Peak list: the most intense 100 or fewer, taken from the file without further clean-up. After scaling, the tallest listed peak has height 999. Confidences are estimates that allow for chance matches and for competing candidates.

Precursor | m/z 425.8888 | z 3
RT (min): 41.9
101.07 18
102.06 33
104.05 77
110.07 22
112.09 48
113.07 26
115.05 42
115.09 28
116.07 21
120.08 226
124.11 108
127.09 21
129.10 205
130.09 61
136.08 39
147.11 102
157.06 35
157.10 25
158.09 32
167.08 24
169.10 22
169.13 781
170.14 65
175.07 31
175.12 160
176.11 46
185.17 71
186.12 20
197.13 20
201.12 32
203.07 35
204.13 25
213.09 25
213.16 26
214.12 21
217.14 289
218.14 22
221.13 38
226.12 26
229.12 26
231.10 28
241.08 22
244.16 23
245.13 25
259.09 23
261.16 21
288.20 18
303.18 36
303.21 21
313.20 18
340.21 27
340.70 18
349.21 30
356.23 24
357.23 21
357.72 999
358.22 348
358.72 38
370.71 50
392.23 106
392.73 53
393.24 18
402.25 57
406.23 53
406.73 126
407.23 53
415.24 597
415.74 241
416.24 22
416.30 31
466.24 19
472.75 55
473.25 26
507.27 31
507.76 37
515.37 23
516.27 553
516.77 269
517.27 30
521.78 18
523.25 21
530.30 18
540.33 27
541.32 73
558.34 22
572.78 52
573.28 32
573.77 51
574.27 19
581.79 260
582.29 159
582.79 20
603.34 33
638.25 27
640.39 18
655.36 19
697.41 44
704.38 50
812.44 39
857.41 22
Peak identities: y1 +R = 175.12, y2 +Q = 303.18, y3 +V = 402.25, y6++ +GVR = 357.72, y7++ +N(deam) = 415.24, y8++ +D = 472.75, y9++ +S = 516.27, y10++ +M = 581.79, b2 +LM = 245.13, y1-NH3 = 158.09, y4-NH3 = 541.32, y5-NH3 = 640.39, y6-NH3 = 697.41, y6-NH3++ = 349.21, y7-NH3 = 812.44, y7-NH3++ = 406.73, y9-H2O++ = 507.27, y9-NH3++ = 507.76, y10-H2O++ = 572.78, a2 = 217.14, internal GV-CO = 129.10, internal GV = 157.10, internal SD-CO = 175.07, internal SD = 203.07, internal GVR = 313.20, immonium Q = 101.07, immonium M = 104.05, immonium R-NH3 = 112.09, a2 13C = 218.14, y6++ 13C = 358.22, y6++ 13C2 = 358.72, y7-NH3++ 13C = 407.23, y7++ 13C = 415.74, y7++ 13C2 = 416.24, y8++ 13C = 473.25, y9++ 13C = 516.77, y9++ 13C2 = 517.27, y10-H2O++ 13C = 573.28, y10++ 13C = 582.29, y10++ 13C2 = 582.79
Best hit: LMSDN(deam)GVRVQR
Est. probability: 99%
Other possibilities: -
Elemental formula: C51H90N18O18S
Precursor mass error: +3.5 ppm
Share of listed intensity explained: 64%
Protein: Succinate--CoA ligase [GDP-forming] subunit beta, mitochondrial (SUCLG2, Q96I99)
Organism: Homo sapiens
Residues whose order the peaks leave open: G6-R8

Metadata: Species: Homo sapiens. Sample conditions: method: Q Exactive, LC-MS/MS. Proteolysis was carried out with trypsin. Peptide fragmentation: HCD.